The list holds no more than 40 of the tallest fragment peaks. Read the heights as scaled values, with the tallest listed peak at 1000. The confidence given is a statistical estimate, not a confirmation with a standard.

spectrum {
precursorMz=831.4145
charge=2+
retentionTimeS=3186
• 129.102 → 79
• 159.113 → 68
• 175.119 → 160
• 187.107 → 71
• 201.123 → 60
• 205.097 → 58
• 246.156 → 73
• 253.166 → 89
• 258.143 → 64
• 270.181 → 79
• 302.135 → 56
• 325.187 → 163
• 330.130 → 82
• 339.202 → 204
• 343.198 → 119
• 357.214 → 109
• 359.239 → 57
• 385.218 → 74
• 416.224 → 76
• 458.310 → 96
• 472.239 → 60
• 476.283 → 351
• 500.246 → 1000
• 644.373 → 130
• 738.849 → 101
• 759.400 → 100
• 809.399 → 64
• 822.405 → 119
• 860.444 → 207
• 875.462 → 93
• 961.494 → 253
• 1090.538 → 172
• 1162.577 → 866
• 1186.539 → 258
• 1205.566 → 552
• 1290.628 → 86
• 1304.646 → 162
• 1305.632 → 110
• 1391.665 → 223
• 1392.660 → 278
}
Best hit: LRDDPMTLEDLSTR (prob. 0.90)
Modifications: none | Elemental formula: C68H116N20O26S | Theoretical neutral mass: 1660.8090 Da | Mass error: +3.3 ppm | Share of listed intensity explained: 42% | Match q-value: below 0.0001 | From protein: RNA polymerase sigma factor RpoH (rpoH, A1B464) | Neutral mass: 1660.814 Da
What each peak is:
y1	175.119
y4	476.283
y10	1162.577
b3	385.218
b4	500.246
b10	1186.539
b2-NH3	253.166
precursor-H2O(2+)	822.405
int LS	201.123

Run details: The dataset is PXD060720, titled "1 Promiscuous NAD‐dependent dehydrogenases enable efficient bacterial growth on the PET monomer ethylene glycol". In terms of species, the sample is from Paracoccus denitrificans SD1. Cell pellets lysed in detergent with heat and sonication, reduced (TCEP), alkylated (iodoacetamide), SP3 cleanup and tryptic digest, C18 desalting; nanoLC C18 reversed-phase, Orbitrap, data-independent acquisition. Sample conditions: material: cells. enzyme=trypsin. Spectra from Orbitrap Exploris 480, fragmentation method HCD.